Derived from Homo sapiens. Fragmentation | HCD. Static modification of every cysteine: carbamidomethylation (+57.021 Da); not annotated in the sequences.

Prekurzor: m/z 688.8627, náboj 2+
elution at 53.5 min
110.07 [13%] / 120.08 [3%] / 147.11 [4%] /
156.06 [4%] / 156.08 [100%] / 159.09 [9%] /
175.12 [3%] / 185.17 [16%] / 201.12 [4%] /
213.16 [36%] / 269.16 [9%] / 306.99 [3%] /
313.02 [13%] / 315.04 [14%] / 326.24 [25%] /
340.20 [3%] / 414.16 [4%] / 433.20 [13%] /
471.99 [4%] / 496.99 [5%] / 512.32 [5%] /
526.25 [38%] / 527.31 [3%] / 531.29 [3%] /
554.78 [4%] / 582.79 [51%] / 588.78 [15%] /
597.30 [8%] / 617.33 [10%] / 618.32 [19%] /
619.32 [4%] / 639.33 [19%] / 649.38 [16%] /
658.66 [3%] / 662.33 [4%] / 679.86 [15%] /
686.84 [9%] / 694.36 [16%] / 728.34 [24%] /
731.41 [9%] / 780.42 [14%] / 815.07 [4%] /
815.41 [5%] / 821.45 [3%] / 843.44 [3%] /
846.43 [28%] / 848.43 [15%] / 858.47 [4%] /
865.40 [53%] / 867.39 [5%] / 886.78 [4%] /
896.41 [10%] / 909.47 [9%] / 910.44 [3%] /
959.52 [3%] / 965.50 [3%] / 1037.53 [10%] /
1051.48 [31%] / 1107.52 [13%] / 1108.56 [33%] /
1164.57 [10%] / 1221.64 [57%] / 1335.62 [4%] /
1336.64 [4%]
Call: VLLWHMEQAIH
Chance of being right: 99%
PTMs: none
Theoretical neutral mass: 1375.7071 Da
Explained intensity: 70%
Backbone bonds with an ion: 10 of 10
Stretches of unproven order: none
Peak identities:
mz,ion
110.07,immonium H
156.08,y1
159.09,immonium W
185.17,a2
213.16,b2
269.16,y2
326.24,b3
340.20,y3
433.20,y7^2+
512.32,b4
526.25,y8^2+
554.78,b9^2+
582.79,y9^2+
597.30,y5
639.33,y10^2+
649.38,b5
679.86,parent-H2O^2+
728.34,y6
780.42,b6
865.40,y7
909.47,b7
1037.53,b8
1051.48,y8
1108.56,b9
1164.57,y9
1221.64,b10